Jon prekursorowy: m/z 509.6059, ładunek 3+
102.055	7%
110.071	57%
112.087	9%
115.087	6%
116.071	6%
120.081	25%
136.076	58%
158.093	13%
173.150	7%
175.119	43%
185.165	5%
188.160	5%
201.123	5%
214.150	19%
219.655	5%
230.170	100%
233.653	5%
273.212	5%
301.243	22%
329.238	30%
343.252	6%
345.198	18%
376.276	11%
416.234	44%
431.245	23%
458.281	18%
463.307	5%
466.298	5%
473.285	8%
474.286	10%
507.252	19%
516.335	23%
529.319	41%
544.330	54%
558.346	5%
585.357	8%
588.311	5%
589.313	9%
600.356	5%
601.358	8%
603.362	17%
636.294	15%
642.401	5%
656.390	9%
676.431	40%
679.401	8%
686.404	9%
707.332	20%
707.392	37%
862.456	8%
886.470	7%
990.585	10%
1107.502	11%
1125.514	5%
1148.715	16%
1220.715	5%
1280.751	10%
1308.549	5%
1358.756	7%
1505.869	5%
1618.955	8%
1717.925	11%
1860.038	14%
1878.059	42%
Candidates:
* [TMT6plex]-SNLYIAESTSGR: 0.99
Calculated monoisotopic mass: 1525.7939 Da; Share of listed intensity explained: 40%; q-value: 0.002; Organism: Homo sapiens
Peak annotations: 102.055 is imm E, 112.087 is imm R-NH3, 136.076 is imm Y, 158.093 is y1-NH3, 175.119 is y1, 230.170 is whole tag, 431.245 is b2, 507.252 is y5, 516.335 is a3, 544.330 is b3, 636.294 is y6, 679.401 is a4, 707.332 is y7, 707.392 is b4

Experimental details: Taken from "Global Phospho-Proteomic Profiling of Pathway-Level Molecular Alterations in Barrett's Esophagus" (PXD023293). Sampled organism(s): Homo sapiens. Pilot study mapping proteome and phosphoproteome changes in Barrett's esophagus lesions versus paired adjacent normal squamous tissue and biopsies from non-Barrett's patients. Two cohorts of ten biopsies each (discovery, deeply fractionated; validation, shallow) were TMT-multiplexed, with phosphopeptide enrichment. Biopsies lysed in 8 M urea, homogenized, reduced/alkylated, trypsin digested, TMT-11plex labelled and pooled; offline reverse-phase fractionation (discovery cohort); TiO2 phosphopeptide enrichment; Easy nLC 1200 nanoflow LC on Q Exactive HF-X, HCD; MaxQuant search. Recorded for this sample: material: esophageal biopsy; multiplexed: Barrett's esophagus, paired adjacent normal and non-Barrett's control biopsies. Digested with trypsin. Acquisition instrument: Q Exactive HF-X. The peak lists were processed by MaxQuant, which moves fragments of known charge to their 1+ m/z.